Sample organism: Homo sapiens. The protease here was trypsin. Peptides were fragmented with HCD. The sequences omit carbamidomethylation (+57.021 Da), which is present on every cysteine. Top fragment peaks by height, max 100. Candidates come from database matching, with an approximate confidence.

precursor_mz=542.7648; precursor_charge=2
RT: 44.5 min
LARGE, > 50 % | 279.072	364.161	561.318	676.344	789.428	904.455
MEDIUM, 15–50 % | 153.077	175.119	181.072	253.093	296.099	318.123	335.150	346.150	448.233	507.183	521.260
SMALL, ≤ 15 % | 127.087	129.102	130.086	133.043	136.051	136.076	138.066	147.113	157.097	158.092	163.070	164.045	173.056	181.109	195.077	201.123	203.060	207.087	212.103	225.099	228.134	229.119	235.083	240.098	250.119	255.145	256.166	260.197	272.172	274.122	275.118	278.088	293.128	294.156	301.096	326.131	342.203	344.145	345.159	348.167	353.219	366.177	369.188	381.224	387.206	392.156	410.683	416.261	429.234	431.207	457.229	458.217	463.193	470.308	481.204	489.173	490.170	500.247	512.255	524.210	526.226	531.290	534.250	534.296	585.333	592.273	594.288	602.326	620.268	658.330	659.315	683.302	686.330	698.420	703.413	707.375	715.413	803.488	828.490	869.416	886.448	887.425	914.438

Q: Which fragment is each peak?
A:
175.119 y1 +R
335.150 y2 +C
448.233 y3 +I
561.318 y4 +L
676.344 y5 +D
789.428 y6 +L
904.455 y7 +D
181.072 b1 +[Carbamyl]-H
296.099 b2 +D
524.210 b4 +LD
158.092 y1-NH3
318.123 y2-NH3
431.207 y3-NH3
658.330 y5-H2O
659.315 y5-NH3
886.448 y7-H2O
887.425 y7-NH3
278.088 b2-H2O
153.077 a1
534.250 p-NH3²⁺
201.123 internal-DL-CO
229.119 internal-DL
274.122 internal-IC
342.203 internal-LDL
344.145 internal-DLD
387.206 internal-LIC
457.229 internal-DLDL
133.043 imm C(cam)

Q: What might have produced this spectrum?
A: [Carbamyl]-HDLDLICR
Probability: 99%
Probable co-eluting peptide: QELLADIQR, 2+, precursor 543.30. Ions: y3 416.261, y4 531.290, y5 602.326, y6 715.413, y7 828.490